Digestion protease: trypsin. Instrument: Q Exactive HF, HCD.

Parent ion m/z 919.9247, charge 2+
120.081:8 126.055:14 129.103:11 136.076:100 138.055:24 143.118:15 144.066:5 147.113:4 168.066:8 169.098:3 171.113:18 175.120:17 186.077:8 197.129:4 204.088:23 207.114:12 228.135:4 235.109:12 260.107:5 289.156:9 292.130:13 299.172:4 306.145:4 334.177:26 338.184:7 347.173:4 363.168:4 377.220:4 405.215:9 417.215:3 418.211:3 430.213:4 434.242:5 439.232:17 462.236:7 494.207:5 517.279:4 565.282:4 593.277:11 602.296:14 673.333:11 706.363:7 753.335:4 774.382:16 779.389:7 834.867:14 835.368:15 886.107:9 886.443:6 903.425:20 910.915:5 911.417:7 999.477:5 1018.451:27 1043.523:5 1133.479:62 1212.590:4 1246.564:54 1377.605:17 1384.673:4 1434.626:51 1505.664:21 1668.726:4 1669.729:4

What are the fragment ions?
175.120 y1 | 338.184 y2 | 439.232 y3 | 602.296 y4 | 673.333 y5 | 774.382 y6 | 903.425 y7 | 1018.451 y8 | 1133.479 y9 | 1246.564 y10 | 1377.605 y11 | 1434.626 y12 | 1505.664 y13 | 753.335 y13^2 | 1668.726 y14 | 834.867 y14^2 | 171.113 b2 | 334.177 b3 | 405.215 b4 | 462.236 b5 | 593.277 b6 | 706.363 b7 | 143.118 a2 | 377.220 a4 | 434.242 a5 | 565.282 a6 | 910.915 precursor-H2O^2 | 207.114 int AY-CO | 235.109 int AY | 260.107 int AGM | 292.130 int YAG | 306.145 int AYA | 363.168 int AYAG | 136.076 immonium Y | 835.368 y14^2 13C | 911.417 precursor-H2O^2 13C | 1669.729 y14 13C

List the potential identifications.
VAYAGMLDDETAYTYR
Chance of being right: 0.99
Could also be: -

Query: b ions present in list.
b2, b3, b4, b5, b6 and b7.

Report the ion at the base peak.
You are looking at immonium Y at m/z 136.076, which corresponds to the immonium ion of tyrosine.

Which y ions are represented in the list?
y1, y2, y3, y4, y5, y6, y7, y8, y9, y10, y11, y12, y13 and y14.

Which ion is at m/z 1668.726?
It is y14 at m/z 1668.726: the last 14 residues (YAGMLDDETAYTYR), charge 1+.